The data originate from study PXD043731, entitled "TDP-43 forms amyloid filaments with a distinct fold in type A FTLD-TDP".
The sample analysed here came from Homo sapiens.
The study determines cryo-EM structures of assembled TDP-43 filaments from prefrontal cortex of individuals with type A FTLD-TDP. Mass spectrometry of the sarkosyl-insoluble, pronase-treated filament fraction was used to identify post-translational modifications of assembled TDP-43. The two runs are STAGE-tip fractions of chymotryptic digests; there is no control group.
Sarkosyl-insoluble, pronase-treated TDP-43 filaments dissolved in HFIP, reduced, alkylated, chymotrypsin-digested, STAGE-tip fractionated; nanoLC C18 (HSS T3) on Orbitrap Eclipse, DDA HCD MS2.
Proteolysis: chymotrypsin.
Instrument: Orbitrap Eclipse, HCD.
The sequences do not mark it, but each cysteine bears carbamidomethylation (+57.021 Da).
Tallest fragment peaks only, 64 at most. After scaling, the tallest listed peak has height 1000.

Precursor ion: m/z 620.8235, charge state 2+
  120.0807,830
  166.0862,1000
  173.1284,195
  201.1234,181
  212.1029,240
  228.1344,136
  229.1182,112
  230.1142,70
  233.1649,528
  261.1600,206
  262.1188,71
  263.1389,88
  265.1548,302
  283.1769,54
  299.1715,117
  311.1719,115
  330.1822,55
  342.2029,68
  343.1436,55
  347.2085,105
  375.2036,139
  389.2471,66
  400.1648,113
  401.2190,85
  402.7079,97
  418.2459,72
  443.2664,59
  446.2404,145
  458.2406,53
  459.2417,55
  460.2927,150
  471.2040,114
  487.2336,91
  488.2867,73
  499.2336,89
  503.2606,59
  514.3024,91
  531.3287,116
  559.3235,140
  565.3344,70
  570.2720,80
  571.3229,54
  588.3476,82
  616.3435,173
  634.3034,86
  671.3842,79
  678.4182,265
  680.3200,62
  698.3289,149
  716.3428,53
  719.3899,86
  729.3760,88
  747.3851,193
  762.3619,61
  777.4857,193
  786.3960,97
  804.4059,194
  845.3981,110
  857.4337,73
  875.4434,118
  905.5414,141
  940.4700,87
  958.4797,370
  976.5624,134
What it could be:
  LFGGLAGMGATVF (0.99)
Mods: none
Elemental formula: C58H89N13O15S
Precursor mass error: +0.2 ppm
Explained intensity: 64%
Bond coverage: 10 of 12
Organism: Homo sapiens
Neutral mass: 1239.632 Da
Order not shown by the fragments: L1-F2
Annotated peaks: imm(F) (120.0807) | y1 (166.0862) | int TV-CO (173.1284) | int TV (201.1234) | int GAT-H2O (212.1029) | int GGL (228.1344) | int GAT (230.1142) | a2 (233.1649) | b2 (261.1600) | int FGG (262.1188) | y2 (265.1548) | int GGLA (299.1715) | a4 (347.2085) | b4 (375.2036) | a5 (460.2927) | b5 (488.2867) | a6 (531.3287) | b6 (559.3235) | a7 (588.3476) | b7 (616.3435) | a8 (719.3899) | b8-H2O (729.3760) | b8 (747.3851) | b9-H2O (786.3960) | b9 (804.4059) | b10-H2O (857.4337) | b10 (875.4434) | b11-H2O (958.4797)